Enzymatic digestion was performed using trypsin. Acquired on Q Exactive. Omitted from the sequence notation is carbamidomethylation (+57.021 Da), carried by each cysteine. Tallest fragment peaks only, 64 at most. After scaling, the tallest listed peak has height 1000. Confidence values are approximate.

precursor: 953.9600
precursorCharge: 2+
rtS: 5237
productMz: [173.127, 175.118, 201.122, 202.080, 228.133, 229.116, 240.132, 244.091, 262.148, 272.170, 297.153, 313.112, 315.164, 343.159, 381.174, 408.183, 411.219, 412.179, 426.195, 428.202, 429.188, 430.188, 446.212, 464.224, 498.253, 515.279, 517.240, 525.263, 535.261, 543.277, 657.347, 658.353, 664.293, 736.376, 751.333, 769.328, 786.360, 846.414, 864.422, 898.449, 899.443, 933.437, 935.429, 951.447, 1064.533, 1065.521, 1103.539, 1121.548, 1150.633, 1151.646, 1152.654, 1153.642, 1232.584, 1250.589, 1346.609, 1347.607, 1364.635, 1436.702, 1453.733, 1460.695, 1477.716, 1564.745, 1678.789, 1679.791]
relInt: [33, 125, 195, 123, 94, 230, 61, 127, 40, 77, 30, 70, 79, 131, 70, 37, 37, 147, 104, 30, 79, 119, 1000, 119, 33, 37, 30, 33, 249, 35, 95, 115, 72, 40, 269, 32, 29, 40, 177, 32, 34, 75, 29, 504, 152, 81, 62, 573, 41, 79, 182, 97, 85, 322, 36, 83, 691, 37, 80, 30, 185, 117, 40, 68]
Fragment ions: y(3)-H2O (446.212) | y(12) (1364.635) | y(10) (1121.548) | y(8) (951.447) | y(11) (1250.589) | y(6) (751.333) | y(4) (535.261) | b(2) (229.116) | a(2) (201.122) | y(13) (1477.716) | y(7) (864.422) | y(9) (1064.533) | b(4)-H2O (412.179) | b(3) (343.159) | internal-EN (244.091) | y(1) (175.118) | internal-NS (202.080) | b(4) (430.188) | y(3) (464.224) | y(14) (1564.745) | internal-LN (228.133) | y(11)-H2O (1232.584) | y(12)-NH3 (1347.607) | a(3) (315.164) | y(8)-H2O (933.437) | y(5) (664.293) | y(15) M+1 (1679.791) | y(10)-H2O (1103.539) | y(7)-H2O (846.414) | y(15) (1678.789) | y(2) (262.148) | a(5) (515.279) | y(12)-H2O (1346.609) | b(5) (543.277) | b(5)-H2O (525.263) | b(7)-NH3 (769.328) | y(13)-NH3 (1460.695) | y(4)-H2O (517.240) | b(7) (786.360)
Proposed peptide: VENSLNEGLSLSEAW(+15.99)SR - 90%
Mods: oxidation on W15 | Error: -0.7 ppm | Share of listed intensity explained: 80% | Cleavages seen: 15 of 16 | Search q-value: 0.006 | Precursor neutral mass: 1905.905 Da | Stretches of unproven order: V1-E2